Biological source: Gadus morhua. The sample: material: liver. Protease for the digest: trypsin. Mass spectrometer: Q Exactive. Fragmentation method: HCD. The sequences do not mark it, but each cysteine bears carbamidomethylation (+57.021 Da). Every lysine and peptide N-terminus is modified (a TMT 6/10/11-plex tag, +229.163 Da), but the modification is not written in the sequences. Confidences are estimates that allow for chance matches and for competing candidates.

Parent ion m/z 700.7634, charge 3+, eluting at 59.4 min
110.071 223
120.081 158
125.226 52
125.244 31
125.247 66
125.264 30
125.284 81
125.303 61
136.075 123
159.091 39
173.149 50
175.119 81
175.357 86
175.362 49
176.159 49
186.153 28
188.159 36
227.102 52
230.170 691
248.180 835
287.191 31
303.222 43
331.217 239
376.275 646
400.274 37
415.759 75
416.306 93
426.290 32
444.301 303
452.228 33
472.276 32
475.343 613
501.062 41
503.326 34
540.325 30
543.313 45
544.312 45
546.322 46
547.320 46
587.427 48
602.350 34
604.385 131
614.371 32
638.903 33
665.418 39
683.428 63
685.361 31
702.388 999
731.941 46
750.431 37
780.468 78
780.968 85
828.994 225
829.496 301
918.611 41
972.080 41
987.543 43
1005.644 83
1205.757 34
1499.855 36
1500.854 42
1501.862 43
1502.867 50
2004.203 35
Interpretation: TIPPWASISANKK
Conf.: near certain
Other possibilities: none close
Chemical formula: C89[13C]12H165N20[15N]3O24 | Theoretical neutral mass: 2099.2711 Da | Matched intensity: 39% | Source protein: Heterochromatin protein 1-binding protein 3 (HP1BP3, A0A8C5CU76) | Location: 142-154 | Protein's organism: Gadus morhua | Precursor neutral mass: 2099.268 Da
Explained peaks: 230.170 whole tag, 376.275 y1, 444.301 b2, 829.496 y11^2 iso1, 331.217 b1, 828.994 y11^2, 416.306 a2, 780.968 y10^2 iso1, 1005.644 y5, 780.468 y10^2, 731.941 y9^2, 303.222 a1, 918.611 y4, 159.091 immonium W, 503.326 y5^2, 1205.757 y7, 638.903 y8^2, 452.228 internal PPWA, 426.290 b2-18